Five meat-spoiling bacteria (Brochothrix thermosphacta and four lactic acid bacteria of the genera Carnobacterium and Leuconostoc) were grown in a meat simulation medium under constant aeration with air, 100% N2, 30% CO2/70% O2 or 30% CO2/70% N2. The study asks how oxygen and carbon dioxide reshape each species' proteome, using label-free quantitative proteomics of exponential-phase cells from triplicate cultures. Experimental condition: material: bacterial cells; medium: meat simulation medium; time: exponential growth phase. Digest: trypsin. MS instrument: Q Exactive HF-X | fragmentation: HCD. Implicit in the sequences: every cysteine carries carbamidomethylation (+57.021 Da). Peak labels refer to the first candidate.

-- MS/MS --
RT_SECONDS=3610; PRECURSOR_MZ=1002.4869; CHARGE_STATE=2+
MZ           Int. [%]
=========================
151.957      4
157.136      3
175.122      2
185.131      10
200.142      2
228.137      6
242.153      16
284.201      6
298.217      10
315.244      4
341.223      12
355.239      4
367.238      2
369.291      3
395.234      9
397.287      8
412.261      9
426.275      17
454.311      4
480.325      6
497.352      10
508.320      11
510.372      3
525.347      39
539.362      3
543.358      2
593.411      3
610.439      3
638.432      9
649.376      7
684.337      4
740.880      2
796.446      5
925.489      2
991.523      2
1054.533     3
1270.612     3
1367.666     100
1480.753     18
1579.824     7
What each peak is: {"y5": 543.358, "y9": 991.523, "y5-H2O": 525.347}
Proposed peptide: MLCCSTFLGDFEPVSIK
ID confidence: 0.60
Close rivals: another sequence or form, 0.40
Precursor neutral mass: 2002.959 Da